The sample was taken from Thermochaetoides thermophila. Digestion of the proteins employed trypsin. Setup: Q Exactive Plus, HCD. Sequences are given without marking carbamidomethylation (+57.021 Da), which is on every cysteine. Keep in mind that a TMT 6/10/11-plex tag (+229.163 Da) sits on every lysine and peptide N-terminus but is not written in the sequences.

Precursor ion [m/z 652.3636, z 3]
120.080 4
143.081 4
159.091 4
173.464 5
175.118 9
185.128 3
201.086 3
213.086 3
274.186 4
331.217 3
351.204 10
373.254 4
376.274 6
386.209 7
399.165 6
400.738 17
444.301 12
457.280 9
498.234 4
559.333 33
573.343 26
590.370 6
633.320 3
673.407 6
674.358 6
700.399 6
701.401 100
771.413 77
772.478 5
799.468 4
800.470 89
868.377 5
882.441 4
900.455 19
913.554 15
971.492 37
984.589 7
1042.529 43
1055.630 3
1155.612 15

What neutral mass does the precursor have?
By the relation M = (m/z − 1.00728) × 3, M is 1954.069 Da.

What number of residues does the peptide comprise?
15 residues in total.

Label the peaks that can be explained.
* 175.118 = y(1)
* 274.186 = y(2)
* 373.254 = y(3)
* 559.333 = y(4)
* 674.358 = y(5)
* 771.413 = y(6)
* 386.209 = y(6)²⁺
* 900.455 = y(7)
* 971.492 = y(8)
* 1042.529 = y(9)
* 1155.612 = y(10)
* 331.217 = b(1)
* 444.301 = b(2)
* 573.343 = b(3)
* 701.401 = b(4)
* 800.470 = b(5)
* 913.554 = b(6)
* 984.589 = b(7)
* 1055.630 = b(8)
* 882.441 = y(7)-H2O
* 673.407 = a(4)
* 772.478 = a(5)
* 143.081 = int AA
* 185.128 = int LA
* 201.086 = int AE
* 213.086 = int PD
* 399.165 = int PDW
* 498.234 = int PDWV
* 159.091 = imm. W

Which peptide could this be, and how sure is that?
TIEQVLAAEPDWVVR (0.99)